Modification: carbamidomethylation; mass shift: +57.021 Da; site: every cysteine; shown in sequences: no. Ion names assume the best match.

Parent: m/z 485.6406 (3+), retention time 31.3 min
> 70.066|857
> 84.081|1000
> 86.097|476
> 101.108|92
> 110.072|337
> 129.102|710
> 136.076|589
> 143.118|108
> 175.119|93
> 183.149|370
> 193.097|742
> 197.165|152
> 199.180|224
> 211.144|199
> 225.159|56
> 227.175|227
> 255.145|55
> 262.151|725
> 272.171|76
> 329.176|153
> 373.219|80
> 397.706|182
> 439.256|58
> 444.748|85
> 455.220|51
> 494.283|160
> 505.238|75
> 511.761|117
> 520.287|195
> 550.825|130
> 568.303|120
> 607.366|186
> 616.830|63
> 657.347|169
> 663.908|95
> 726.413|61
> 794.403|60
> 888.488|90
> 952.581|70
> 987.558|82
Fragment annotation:
175.119 → y1 +R
262.151 → y2 +S
505.238 → y5 +AGD
888.488 → y9
444.748 → y9^2
987.558 → y10 +V
494.283 → y10^2
550.825 → y11^2 +I
607.366 → y12^2 +L
663.908 → y13^2 +L
225.159 → b2-NH3
101.108 → a1
84.081 → immonium K-NH3
86.097 → immonium L/I
Putative IDs:
  KLLIVGALK(+14.02)AGDSR | 80%
Measured neutral mass: 1453.900 Da

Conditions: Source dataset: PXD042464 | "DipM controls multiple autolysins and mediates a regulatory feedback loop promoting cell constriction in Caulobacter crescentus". The sample material stems from Caulobacter vibrioides. Experimental condition: strain: NA1000 derivative; material: cells; extract: anti-FLAG co-immunoprecipitation after formaldehyde crosslinking. Protease used: trypsin. Mass spectrometer Q Exactive Plus, fragmentation HCD.